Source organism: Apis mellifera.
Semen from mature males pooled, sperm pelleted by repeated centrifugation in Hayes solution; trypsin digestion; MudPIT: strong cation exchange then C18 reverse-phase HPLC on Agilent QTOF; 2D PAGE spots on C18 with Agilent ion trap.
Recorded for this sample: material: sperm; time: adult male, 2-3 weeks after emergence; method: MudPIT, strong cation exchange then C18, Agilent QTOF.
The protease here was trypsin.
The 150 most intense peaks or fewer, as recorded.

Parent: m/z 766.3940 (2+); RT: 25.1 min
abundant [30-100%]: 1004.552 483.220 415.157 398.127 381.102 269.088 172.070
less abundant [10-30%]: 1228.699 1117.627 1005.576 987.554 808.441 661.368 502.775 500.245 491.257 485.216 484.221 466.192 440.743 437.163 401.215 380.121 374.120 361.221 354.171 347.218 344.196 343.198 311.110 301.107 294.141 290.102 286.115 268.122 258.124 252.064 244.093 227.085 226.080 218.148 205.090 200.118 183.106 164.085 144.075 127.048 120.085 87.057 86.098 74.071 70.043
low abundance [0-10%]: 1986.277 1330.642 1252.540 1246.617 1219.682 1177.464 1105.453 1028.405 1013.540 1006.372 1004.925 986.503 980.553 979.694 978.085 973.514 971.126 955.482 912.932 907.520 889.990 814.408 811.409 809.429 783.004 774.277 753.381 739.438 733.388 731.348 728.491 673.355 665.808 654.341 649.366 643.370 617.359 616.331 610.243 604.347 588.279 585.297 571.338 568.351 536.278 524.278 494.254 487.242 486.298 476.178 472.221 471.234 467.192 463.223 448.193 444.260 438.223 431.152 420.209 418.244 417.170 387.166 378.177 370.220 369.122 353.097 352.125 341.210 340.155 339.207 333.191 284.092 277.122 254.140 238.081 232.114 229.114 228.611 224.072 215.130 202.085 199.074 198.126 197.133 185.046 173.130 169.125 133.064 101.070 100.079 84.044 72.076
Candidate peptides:
  NGNEIPVFGLGTWK (0.99)
Modified residues: none; Molecular formula: C71H106N18O20; Bond coverage: 10 of 13; From protein: Aldose reductase (551968, A0A7M7RB96); Termini: one end was not made by the enzyme; Residues the ladder does not order: N1-G2, G11-T12, W13-K14
Ion assignments:
- 84.044: imm. E-H2O
- 86.098: imm. L/I
- 87.057: a1
- 144.075: a2
- 172.070: b2
- 258.124: a3
- 269.088: b3-NH3
- 286.115: b3
- 333.191: y2
- 344.196: int PVF
- 387.166: a4
- 398.127: b4-NH3
- 401.215: int PVFG
- 415.157: b4
- 491.257: y4
- 494.254: y9-NH3 2+
- 502.775: y9 2+
- 604.347: y5
- 643.370: y6-H2O
- 661.368: y6
- 808.441: y7
- 907.520: y8
- 987.554: y9-NH3
- 1004.552: y9
- 1117.627: y10
- 1228.699: y11-H2O